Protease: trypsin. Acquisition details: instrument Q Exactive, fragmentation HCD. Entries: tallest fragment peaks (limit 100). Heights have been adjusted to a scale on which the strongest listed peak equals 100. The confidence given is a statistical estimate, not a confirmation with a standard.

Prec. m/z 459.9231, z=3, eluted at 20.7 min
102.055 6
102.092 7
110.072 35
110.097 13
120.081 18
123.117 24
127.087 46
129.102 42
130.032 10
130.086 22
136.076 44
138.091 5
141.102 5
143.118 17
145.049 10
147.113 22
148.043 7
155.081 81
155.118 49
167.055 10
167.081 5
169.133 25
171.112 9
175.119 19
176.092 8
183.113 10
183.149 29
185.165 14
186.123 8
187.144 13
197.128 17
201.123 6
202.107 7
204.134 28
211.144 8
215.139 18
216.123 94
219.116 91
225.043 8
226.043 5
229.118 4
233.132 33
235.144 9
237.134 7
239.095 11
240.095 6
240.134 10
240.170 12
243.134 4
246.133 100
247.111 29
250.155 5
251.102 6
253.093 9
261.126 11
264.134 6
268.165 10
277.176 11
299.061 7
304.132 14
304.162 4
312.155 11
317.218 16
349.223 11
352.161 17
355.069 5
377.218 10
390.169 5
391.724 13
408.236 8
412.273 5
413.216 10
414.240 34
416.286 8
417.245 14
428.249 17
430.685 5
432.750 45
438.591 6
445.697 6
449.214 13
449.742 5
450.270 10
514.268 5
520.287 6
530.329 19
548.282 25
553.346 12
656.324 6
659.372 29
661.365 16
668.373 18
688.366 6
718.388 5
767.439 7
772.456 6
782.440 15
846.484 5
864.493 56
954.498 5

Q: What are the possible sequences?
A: {"M(+15.99)VGPIPVDHVIGK": "secure"}

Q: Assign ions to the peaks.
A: {"H immonium": 110.07, "y1-H2O": 129.10, "y1-NH3": 130.09, "y1": 147.11, "b2-CH4SO": 183.11, "y2-H2O": 186.12, "y2": 204.13, "a2": 219.12, "b3-CH4SO": 240.13, "b2": 247.11, "int. GPI": 268.17, "y5²⁺": 277.18, "b3": 304.13, "int. PVD": 312.16, "y3": 317.22, "int. VDH": 352.16, "y4": 416.29, "y8²⁺": 432.75, "parent-CH4SO³⁺": 438.59, "int. PVDH": 449.21, "b5-CH4SO": 450.27, "b5": 514.27, "int. PVDHV": 548.28, "y5": 553.35, "int. PVDHVI": 661.37, "y6": 668.37, "y7": 767.44, "y8-H2O": 846.48, "y8": 864.49}
Apparently also in the isolation window: M(+15.99)LEILER, 2+, precursor 460.25. Ions: y1 175.12, b2 261.13, y2 304.16, b3 390.17, y3 417.25, y4 530.33, y5 659.37, y6 772.46